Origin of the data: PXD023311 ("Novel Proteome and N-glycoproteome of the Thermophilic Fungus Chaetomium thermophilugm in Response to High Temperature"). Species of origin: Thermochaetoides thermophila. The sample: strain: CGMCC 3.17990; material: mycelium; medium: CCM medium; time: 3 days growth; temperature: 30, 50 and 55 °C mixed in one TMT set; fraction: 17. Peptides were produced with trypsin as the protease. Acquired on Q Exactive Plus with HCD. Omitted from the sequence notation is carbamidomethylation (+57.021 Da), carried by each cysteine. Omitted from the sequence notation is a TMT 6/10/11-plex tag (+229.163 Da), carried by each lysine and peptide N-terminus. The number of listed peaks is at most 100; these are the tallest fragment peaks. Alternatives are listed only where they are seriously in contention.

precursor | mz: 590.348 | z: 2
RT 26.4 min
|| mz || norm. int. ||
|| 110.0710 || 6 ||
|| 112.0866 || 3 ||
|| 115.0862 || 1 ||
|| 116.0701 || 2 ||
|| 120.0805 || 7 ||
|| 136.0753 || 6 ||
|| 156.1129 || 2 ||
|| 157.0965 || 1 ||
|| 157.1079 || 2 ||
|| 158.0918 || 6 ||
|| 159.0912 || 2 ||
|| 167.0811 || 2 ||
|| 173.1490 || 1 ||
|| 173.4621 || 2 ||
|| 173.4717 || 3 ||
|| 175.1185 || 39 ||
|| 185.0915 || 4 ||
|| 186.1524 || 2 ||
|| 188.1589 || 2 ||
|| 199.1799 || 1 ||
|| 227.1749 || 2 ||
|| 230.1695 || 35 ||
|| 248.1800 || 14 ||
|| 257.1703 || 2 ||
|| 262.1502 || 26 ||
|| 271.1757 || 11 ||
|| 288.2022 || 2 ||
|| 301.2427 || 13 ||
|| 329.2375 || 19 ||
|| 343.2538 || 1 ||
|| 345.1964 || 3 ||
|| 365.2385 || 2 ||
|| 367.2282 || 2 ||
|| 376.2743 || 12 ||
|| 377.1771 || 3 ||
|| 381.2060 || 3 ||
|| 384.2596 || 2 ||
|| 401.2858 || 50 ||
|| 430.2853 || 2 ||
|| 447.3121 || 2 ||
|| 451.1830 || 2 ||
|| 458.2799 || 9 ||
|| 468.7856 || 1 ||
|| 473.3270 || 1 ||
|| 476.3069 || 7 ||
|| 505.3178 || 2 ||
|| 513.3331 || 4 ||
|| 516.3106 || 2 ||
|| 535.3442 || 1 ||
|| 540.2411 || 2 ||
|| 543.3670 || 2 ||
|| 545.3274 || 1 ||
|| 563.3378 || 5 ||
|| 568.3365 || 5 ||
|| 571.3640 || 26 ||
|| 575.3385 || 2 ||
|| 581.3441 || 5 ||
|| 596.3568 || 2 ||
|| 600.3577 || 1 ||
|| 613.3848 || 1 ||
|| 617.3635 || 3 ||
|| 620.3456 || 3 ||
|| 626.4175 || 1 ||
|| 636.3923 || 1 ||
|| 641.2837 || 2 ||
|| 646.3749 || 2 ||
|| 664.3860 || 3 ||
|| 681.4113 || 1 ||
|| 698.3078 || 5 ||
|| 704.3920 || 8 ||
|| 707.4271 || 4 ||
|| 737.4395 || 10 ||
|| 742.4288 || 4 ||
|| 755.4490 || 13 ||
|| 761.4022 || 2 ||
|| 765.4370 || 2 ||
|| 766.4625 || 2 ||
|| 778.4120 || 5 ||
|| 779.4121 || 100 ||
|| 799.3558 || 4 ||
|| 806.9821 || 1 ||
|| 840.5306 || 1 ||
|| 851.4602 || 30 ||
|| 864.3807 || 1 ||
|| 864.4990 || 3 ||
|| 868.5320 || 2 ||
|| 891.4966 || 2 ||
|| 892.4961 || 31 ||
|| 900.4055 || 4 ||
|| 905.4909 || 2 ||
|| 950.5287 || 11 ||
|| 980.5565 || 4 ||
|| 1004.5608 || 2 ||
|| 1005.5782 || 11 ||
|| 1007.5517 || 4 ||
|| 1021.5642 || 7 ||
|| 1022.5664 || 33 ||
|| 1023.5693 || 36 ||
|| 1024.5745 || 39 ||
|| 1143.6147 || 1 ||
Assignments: 175.1185 y1 +R, 288.2022 y2 +L, 401.2858 y3 +I, 516.3106 y4 +D, 617.3635 y5 +T, 704.3920 y6 +S, 851.4602 y7 +F, 329.2375 b1 +V, 476.3069 b2 +F, 563.3378 b3 +S, 664.3860 b4 +T, 779.4121 b5 +D, 892.4961 b6 +I, 1005.5782 b7 +L, 157.1079 y1-H2O, 158.0918 y1-NH3, 271.1757 y2-NH3, 384.2596 y3-NH3, 545.3274 b3-H2O, 646.3749 b4-H2O, 761.4022 b5-H2O, 301.2427 a1, 535.3442 a3, 636.3923 a4, 864.4990 a6, 581.3441 p-H2O^2, 199.1799 int. IL-CO, 227.1749 int. IL, 451.1830 int. FSTD, 112.0866 immonium R-NH3, 120.0805 immonium F, 230.1695 intact tag
Sequences that fit: {"VFSTDILR": "secure, 99%"}
Modifications: only the fixed ones; Elemental formula: C51[13C]4H91N12[15N]O15; Monoisotopic mass: 1178.6862 Da; Share of listed intensity explained: 52%; Bonds covered: 7 of 7; Order taken from the database: none